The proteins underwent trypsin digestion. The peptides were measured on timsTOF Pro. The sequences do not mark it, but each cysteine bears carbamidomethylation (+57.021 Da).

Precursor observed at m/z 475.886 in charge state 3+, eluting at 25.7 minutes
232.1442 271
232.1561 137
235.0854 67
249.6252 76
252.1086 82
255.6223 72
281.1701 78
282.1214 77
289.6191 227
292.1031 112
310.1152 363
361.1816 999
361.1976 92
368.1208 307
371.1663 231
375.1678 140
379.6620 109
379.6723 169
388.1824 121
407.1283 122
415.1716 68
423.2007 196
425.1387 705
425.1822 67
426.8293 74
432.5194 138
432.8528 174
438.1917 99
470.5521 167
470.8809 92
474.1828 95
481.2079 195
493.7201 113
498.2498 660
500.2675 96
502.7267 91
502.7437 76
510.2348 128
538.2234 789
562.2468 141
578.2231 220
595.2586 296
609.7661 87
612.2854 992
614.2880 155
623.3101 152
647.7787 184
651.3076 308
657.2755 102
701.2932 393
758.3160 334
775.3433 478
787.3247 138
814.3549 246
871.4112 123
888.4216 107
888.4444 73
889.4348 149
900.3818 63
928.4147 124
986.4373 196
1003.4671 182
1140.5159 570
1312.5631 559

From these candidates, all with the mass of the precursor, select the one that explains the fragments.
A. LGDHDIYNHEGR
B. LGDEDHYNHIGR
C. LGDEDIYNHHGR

A, which is LGDHDIYNHEGR. The b and y ion matches total 15 for A, 3 for B and 3 for C.

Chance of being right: 99%
Assigned peaks:
232.1442	y2+
249.6252	y4++
252.1086	int(NH)
310.1152	int(GDH)
361.1816	y3+
368.1208	int(DHD)
379.6620	y6-NH3++
388.1824	y6++
415.1716	int(YNH)
423.2007	b4+
425.1387	int(GDHD)
438.1917	y11+++
481.2079	y4-NH3+
493.7201	y8-NH3++
498.2498	y4+
538.2234	b5+
562.2468	y9-NH3++
595.2586	y5-NH3+
612.2854	y5+
623.3101	a6+
647.7787	y11-H2O++
651.3076	b6+
758.3160	y6-NH3+
775.3433	y6+
871.4112	y7-NH3+
888.4216	y7+
928.4147	b8+
986.4373	y8-NH3+
1003.4671	y8+
1140.5159	y9+
1312.5631	y11+